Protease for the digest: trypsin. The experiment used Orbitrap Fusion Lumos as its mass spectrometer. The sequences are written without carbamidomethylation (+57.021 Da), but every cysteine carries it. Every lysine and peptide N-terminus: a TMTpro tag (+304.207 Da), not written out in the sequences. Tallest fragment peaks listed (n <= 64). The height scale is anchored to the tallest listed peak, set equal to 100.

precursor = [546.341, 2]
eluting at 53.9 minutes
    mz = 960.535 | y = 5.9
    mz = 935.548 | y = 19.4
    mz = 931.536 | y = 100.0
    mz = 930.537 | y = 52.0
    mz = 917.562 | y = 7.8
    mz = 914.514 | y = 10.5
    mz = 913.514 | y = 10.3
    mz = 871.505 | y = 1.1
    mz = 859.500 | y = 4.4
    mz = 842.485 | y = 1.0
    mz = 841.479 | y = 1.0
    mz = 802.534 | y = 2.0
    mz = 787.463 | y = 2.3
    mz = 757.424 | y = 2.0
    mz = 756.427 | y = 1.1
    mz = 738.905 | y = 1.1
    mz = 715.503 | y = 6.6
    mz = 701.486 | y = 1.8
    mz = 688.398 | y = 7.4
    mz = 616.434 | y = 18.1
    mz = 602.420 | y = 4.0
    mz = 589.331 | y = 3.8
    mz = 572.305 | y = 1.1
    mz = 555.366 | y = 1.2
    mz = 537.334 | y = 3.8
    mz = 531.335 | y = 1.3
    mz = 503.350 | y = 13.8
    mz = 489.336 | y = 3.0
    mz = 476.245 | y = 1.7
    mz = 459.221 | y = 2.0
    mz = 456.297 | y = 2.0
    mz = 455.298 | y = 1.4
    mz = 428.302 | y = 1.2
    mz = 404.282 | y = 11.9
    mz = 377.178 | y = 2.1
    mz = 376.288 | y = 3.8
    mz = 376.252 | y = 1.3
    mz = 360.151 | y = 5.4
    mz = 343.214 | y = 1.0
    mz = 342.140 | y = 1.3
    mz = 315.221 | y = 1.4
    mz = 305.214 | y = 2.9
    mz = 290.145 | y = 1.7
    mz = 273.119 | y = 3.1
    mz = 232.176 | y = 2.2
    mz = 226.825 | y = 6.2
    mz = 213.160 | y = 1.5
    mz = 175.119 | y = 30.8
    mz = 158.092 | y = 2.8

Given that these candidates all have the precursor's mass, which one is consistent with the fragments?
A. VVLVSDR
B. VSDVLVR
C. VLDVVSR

A fits best. Matched fragment ions of the b and y series: 12 for A, 4 for B and 4 for C.

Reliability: secure
Assignments: y1 175.119; y2 290.145; y3 377.178; y4 476.245; y5 589.331; y6 688.398; b1 404.282; b2 503.350; b3 616.434; b4 715.503; b5 802.534; b6 917.562; y1-NH3 158.092; y2-NH3 273.119; y3-NH3 360.151; y4-NH3 459.221; y5-NH3 572.305; a1 376.288; p-H2O^2 537.334; whole tag 305.214